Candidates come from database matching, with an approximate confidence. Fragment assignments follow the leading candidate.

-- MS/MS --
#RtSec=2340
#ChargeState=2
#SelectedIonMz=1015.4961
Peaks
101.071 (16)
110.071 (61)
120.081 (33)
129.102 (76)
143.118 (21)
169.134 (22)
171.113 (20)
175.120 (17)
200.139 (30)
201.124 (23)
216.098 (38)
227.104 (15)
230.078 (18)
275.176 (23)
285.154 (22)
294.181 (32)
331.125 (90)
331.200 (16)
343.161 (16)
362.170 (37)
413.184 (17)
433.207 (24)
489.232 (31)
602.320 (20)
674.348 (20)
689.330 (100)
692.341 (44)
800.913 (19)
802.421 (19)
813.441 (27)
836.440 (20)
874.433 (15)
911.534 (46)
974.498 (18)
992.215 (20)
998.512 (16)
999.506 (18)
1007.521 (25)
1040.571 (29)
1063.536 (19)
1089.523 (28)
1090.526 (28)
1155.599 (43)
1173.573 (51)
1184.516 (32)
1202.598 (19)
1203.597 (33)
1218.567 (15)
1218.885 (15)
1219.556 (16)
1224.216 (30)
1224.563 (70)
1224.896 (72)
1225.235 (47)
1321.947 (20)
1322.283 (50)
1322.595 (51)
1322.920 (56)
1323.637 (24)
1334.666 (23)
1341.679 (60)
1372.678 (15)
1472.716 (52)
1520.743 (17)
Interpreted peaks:
331.20 y3 +PSK
689.33 y6 +PC[+71.0371]S
802.42 y7 +L
974.50 y9 +TA
1089.52 y10 +D
1202.60 y11 +I
171.11 b2 +AV
285.15 b3 +N
129.10 y1-H2O
1323.64 b12-H2O
143.12 a2
1090.53 y10+i
Rank 1: AVNPEWMIDTALPC[+71.0371]SPSK
Conf.: weak, 40%
Observed mass: 2028.978 Da

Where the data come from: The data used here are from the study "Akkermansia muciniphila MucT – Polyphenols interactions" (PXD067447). Taxon: Akkermansia muciniphila ATCC BAA-835. Peptides were generated by digestion with trypsin. Which instrument and fragmentation? Orbitrap Exploris 480 and HCD.